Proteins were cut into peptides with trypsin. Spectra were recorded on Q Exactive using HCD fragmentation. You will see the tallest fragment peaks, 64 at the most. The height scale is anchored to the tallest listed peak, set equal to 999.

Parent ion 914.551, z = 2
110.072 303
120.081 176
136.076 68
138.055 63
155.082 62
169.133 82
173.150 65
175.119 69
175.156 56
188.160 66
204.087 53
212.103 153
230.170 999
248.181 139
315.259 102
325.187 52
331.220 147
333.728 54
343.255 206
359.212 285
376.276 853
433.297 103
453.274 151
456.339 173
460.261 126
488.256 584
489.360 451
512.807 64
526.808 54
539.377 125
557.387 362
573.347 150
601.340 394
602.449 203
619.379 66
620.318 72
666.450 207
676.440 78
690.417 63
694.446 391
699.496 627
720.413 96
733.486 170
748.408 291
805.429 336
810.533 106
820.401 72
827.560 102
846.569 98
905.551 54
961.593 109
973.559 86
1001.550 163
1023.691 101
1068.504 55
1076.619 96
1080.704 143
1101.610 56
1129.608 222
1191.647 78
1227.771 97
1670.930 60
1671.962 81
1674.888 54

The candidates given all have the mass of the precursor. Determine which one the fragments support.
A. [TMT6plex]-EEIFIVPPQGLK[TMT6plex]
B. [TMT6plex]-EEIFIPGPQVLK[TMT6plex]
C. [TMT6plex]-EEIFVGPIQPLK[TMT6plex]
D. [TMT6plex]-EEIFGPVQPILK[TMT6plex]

Answer: D

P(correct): 99%
Matched peaks:
376.28  y1 +K[TMT6plex]
489.36  y2 +L
602.45  y3 +I
699.50  y4 +P
827.56  y5 +Q
1080.70  y8 +GPV
1227.77  y9 +F
359.21  b1 +[TMT6plex]-E
488.26  b2 +E
601.34  b3 +I
748.41  b4 +F
805.43  b5 +G
1001.55  b7 +PV
1129.61  b8 +Q
810.53  y5-NH3
331.22  a1
460.26  a2
573.35  a3
720.41  a4
973.56  a7
1101.61  a8
905.55  parent-H2O++
155.08  int(GP)
325.19  int(PVQ)
120.08  F immonium
230.17  intact tag